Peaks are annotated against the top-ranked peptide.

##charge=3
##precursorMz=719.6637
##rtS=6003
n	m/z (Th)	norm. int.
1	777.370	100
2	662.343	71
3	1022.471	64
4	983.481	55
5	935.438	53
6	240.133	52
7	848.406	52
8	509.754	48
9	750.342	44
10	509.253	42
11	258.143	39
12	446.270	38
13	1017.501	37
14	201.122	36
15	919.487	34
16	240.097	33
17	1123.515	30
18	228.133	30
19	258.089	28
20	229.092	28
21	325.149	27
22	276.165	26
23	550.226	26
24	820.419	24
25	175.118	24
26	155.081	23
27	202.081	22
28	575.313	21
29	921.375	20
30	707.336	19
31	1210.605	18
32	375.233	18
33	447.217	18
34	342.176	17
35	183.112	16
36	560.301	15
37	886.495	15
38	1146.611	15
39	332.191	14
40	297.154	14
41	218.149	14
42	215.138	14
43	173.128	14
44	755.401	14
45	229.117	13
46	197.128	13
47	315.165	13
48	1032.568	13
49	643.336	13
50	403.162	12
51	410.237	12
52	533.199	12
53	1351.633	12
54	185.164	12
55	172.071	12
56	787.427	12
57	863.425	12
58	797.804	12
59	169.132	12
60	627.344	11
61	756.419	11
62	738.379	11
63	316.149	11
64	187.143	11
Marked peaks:
ion	m/z
y1	175.118
y2	276.165
y3	375.233
y4	446.270
y5	575.313
y6	662.343
y7	777.370
y8	848.406
y9	935.438
y10	1022.471
y11	1123.515
y13	1351.633
b3	258.143
b9	921.375
b3-H2O	240.133
internal SID	316.149
Match: GSLMGC(cam)SIDITSSADSEAVTR
Confidence: secure
Elemental formula: C85H145N25O36S2 | Mass error: -1.5 ppm | Explained intensity: 39% | Backbone bonds with an ion: 14 of 20 | From protein: Calpain-2 catalytic subunit (CAPN2, A0A671TFU1) | Protein's organism: Sparus aurata | Observed mass: 2155.969 Da | Residues whose order the peaks leave open: G1-L3, M4-I8
Likely co-fragmented peptide: INGGIYLM(ox)IDNAK/2 at m/z 719.37, with y2 218.149, b2 228.133, y3 332.191, b4 342.176, y4 447.217, y5 560.301, y6 707.336, y7 820.419, y8 983.481, y11 1210.605

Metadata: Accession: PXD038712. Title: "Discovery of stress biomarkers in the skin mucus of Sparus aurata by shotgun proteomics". Species sampled: Sparus aurata. Digest: trypsin. Instrument | Q Exactive.